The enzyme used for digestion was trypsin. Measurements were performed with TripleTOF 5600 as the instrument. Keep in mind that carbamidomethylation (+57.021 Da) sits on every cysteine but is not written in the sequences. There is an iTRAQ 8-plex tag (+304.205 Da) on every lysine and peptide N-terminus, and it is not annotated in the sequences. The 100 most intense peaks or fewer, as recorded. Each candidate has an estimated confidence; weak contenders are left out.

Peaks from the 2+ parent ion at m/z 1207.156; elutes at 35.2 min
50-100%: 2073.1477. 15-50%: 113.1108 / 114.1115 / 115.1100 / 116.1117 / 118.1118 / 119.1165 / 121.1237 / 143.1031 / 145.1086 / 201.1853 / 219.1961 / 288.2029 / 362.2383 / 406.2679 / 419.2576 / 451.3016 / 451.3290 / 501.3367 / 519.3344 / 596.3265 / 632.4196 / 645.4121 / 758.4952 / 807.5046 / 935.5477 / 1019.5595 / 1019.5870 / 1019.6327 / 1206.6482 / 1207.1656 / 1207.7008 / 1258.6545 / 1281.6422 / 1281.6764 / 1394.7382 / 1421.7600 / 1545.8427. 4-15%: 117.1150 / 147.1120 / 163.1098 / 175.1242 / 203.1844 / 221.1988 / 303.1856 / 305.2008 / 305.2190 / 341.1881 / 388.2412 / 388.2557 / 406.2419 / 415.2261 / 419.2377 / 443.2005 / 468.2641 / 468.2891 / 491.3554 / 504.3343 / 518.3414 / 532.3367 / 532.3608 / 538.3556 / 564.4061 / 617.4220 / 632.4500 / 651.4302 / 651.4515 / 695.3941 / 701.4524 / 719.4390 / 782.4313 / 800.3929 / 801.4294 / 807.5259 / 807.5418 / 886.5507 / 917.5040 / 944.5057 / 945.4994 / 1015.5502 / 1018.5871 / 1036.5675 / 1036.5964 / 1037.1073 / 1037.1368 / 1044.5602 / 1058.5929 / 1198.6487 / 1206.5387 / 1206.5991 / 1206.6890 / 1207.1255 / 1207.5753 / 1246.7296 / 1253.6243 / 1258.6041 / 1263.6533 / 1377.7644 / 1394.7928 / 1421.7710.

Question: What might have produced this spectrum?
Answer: TILSSETMNIPDGVSIK, 0.99

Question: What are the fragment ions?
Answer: 113.1108 [reporter], 114.1115 [reporter], 115.1100 [reporter], 116.1117 [reporter], 117.1150 [reporter], 118.1118 [reporter], 119.1165 [reporter], 406.2679 [b1], 491.3554 [a2], 501.3367 [b2-H2O], 519.3344 [b2], 564.4061 [y2], 632.4196 [b3], 651.4302 [y3], 701.4524 [b4-H2O], 807.5259 [y5], 935.5477 [b6], 1018.5871 [b7-H2O], 1019.5870 [y7], 1036.5964 [b7], 1198.6487 [prec-NH3^2], 1246.7296 [y9], 1263.6533 [b9-H2O], 1281.6764 [b9], 1377.7644 [y10], 1394.7382 [b10]

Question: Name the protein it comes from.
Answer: Large ribosomal subunit protein uL6 alpha-beta domain-containing protein (Ahy_A07g032993, A0A444YAE6), residues 3 to 19.

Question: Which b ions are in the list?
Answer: b1, b2, b3, b6, b7, b9 and b10.